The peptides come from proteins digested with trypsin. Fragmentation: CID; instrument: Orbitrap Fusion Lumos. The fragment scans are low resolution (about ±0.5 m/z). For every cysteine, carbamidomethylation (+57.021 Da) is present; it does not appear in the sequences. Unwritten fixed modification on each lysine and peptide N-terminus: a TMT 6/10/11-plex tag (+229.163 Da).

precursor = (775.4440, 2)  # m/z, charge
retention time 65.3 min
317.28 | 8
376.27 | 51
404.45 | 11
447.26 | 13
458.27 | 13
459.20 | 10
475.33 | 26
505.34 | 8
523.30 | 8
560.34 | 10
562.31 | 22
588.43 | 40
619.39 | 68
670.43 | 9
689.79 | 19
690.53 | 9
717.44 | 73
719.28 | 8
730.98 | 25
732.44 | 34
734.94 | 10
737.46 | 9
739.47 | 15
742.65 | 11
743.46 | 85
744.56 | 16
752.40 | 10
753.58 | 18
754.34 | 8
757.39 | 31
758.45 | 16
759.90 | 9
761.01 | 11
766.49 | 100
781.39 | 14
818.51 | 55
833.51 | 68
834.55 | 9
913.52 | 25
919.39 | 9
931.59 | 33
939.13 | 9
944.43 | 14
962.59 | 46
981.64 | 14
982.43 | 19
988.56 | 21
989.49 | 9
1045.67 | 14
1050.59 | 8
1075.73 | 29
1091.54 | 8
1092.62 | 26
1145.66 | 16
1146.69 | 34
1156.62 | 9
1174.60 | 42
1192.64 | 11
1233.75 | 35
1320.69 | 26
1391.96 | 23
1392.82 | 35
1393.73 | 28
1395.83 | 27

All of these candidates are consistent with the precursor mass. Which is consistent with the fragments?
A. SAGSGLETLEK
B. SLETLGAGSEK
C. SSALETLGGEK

SSALETLGGEK, candidate C. b and y ions that find a matching peak: 7 for A, 7 for B and 20 for C.

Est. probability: 0.99
Marked peaks: p-H2O++ 766.49; b5+ 717.44; y6+ 833.51; y4+ 619.39; b6+ 818.51; y1+ or a2+ 376.27; y7+ 962.59; b10+ 1174.60; b4+ 588.43; y10+ 1233.75; y5+ 732.44; y9+ 1146.69; b7+ 931.59; y8+ 1075.73; b3+ 475.33; b7-H2O+ 913.52; y3+ 562.31; b8+ 988.56; b9+ 1045.67; a3+ 447.26; a4+ 560.34; y6+ 13C 834.55; b8+ 13C 989.49; b10-H2O+ 1156.62; y2+ 505.34; b1+ 317.28